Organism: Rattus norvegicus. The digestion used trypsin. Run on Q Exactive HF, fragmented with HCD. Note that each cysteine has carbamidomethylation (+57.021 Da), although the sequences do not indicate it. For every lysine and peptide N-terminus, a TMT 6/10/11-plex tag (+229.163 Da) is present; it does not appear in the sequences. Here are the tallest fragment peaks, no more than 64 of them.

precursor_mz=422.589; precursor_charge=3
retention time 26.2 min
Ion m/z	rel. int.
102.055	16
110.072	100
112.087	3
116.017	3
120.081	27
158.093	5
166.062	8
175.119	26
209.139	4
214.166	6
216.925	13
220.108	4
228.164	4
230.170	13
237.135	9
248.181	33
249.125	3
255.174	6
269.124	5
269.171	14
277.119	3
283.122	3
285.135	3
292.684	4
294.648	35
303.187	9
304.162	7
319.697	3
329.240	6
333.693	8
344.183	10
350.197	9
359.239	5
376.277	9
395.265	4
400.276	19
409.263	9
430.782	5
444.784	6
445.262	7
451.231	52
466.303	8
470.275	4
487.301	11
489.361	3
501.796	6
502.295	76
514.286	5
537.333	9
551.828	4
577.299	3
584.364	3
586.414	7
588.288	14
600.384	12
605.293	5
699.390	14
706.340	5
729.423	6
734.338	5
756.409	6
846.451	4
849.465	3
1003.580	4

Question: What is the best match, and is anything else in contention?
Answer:
#1 VAHQ(+0.98)LQALR [firm, 99%]

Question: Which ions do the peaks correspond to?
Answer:
175.119,y1
359.239,y3
487.301,y4
600.384,y5
729.423,y6
329.240,b1
400.276,b2
537.333,b3
269.171,b3++
333.693,b4++
158.093,y1-NH3
470.275,y4-NH3
849.465,y7-NH3
445.262,b6-H2O++
451.231,int AHQ(+0.98)L
110.072,imm. H
112.087,imm. R-NH3
230.170,tag ion

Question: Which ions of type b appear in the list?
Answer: b1, b2, b3 and b4.

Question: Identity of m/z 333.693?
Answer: The signal at m/z 333.693 corresponds to b4++, namely the first 4 residues (VAHQ), charge 2+.

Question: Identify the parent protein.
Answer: Chromogranin-A (Chga, P10354), residues 456 to 464.

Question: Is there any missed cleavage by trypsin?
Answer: No site was missed.